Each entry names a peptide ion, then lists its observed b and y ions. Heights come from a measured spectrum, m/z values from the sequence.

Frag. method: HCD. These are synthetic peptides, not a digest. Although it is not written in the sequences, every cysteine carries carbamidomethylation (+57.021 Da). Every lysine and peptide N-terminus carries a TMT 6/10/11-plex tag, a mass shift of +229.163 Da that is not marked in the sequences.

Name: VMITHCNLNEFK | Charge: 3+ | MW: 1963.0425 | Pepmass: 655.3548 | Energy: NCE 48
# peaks
	329.239 [65] b1
	376.276 [32] y1
	406.239 [8] b5++
	460.279 [100] b2
	486.254 [3] b6++
	523.344 [20] y2
	543.275 [2] b7++
	573.363 [60] b3
	652.387 [7] y3
	674.411 [56] b4
	766.430 [7] y4
	811.470 [3] b5
	879.514 [2] y5
	993.557 [1] y6

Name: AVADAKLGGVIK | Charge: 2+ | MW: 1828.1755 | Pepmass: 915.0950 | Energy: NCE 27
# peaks
	301.207 [11] b1
	376.276 [39] y1
	400.276 [16] b2
	471.313 [13] b3
	489.360 [17] y2
	586.340 [44] b4
	586.910 [8] y7++
	622.429 [100] y8++
	645.450 [7] y4
	670.919 [8] b10++
	702.471 [16] y5
	715.461 [8] y10++
	727.461 [20] b11++
	764.995 [10] y11++
	815.555 [12] y6
	1014.635 [17] b6
	1127.719 [14] b7
	1172.813 [8] y7
	1243.850 [29] y8
	1340.830 [12] b10
	1429.914 [7] y10
	1453.914 [18] b11

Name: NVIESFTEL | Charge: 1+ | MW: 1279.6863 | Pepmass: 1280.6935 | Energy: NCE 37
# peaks
	344.213 [100] b1
	362.192 [1] y3
	443.282 [98] b2
	556.366 [48] b3
	685.408 [54] b4
	772.440 [30] b5
	919.509 [7] b6
	1020.556 [3] b7
	1149.599 [2] b8

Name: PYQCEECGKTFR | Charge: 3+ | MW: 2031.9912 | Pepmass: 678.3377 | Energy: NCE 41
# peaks
	175.119 [100] y1
	322.187 [10] y2
	419.261 [6] y5++
	423.235 [7] y3
	490.286 [38] b2
	499.276 [13] y6++
	563.797 [7] y7++
	618.345 [43] b3
	778.376 [15] b4
	837.514 [6] y5
	853.895 [8] y11++
	856.413 [7] b10++
	907.418 [18] b5
	929.947 [14] b11++
	997.545 [11] y6
	1036.461 [9] b6
	1126.588 [17] y7
	1415.661 [15] y9

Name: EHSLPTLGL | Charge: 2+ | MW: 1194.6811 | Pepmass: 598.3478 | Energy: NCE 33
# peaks
	132.102 [4] y1
	189.123 [10] y2
	302.207 [11] y3
	348.698 [33] b4++
	359.213 [3] b1
	397.224 [10] b5++
	403.255 [2] y4
	447.748 [47] b6++
	496.272 [10] b2
	500.308 [33] y5
	504.290 [8] b7++
	532.801 [13] b8++
	583.304 [32] b3
	696.388 [100] b4
	894.488 [10] b6
	1007.572 [2] b7
	1064.594 [1] b8